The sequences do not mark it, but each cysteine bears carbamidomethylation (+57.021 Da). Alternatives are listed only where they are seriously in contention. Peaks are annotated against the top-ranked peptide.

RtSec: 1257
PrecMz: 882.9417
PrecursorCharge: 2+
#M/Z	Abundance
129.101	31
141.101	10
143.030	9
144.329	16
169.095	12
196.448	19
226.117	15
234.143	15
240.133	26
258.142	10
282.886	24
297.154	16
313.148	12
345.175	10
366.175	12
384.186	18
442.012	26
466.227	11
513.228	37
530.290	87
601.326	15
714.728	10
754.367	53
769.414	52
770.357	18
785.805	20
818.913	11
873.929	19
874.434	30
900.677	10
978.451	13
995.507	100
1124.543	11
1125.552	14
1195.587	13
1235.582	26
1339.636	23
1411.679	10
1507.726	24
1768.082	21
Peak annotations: 129.101 [y1-18], 141.101 [internal-PA-28], 169.095 [internal-PA], 226.117 [internal-PAG], 234.143 [y2], 240.133 [b2-18], 258.142 [b2], 297.154 [internal-PAQ], 313.148 [internal-PAGS], 345.175 [y3-17], 384.186 [internal-PAQS], 466.227 [b5-17], 513.228 [internal-PAGSAE], 530.290 [y5], 601.326 [y6], 754.367 [y16^2], 769.414 [y8], 770.357 [b8], 873.929 [precursor-18^2], 874.434 [precursor-18^2 13C], 978.451 [b10-18], 995.507 [y10], 1124.543 [y11], 1125.552 [y11 13C], 1195.587 [y12], 1235.582 [b13], 1339.636 [y14], 1507.726 [y16]
Top candidate: EKPAGSAEPEPAAPAQSK
Chance of being right: 99%
Runners-up: nothing close
Mass error: -0.1 ppm; Protein: Eukaryotic translation initiation factor 3 subunit G (EIF3G, A0A671WZM3); Location: 150-167; Protein's organism: Sparus aurata; Order taken from the database: E1-K2, P3-A4, G5-S6, P9-E10, P11-A12, P14-Q16, S17-K18

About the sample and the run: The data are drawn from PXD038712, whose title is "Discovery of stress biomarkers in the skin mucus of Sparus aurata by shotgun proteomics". The sample comes from Sparus aurata. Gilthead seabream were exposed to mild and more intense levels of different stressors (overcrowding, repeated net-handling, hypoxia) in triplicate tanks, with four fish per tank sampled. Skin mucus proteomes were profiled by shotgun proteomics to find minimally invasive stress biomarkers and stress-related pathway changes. The sample: material: skin mucus; treatment: repeated net-handling. Proteolysis: trypsin. Data were collected on Q Exactive.